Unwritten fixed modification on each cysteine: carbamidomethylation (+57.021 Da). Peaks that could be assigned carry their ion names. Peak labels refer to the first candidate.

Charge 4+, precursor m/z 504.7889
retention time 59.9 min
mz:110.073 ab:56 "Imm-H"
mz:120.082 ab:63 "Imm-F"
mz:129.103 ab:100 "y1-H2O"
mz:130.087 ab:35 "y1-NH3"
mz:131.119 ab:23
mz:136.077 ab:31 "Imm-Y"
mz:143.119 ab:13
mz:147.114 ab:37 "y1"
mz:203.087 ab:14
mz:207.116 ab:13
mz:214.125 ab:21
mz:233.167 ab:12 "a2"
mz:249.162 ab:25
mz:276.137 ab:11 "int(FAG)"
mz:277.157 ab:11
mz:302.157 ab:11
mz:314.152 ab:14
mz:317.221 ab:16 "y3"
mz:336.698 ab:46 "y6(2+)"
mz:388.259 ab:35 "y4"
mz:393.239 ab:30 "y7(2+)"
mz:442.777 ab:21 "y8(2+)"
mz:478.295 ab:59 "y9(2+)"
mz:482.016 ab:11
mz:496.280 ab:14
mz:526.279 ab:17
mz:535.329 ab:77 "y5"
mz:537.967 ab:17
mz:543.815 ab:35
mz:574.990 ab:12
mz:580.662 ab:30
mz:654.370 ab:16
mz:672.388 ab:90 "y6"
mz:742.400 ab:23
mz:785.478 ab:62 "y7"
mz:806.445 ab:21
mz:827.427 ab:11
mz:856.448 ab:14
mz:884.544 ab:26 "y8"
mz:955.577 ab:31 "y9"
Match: LFKKYSFM[Oxidation]AVIHFAGLK, probability 99%
Precursor error: +9.8 ppm
Matched intensity: 70%
Bond coverage: 8 of 16
Protein's organism: Homo sapiens

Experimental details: Sampled organism(s): Homo sapiens. The peptides result from digestion with trypsin. Fragmentation was done with HCD.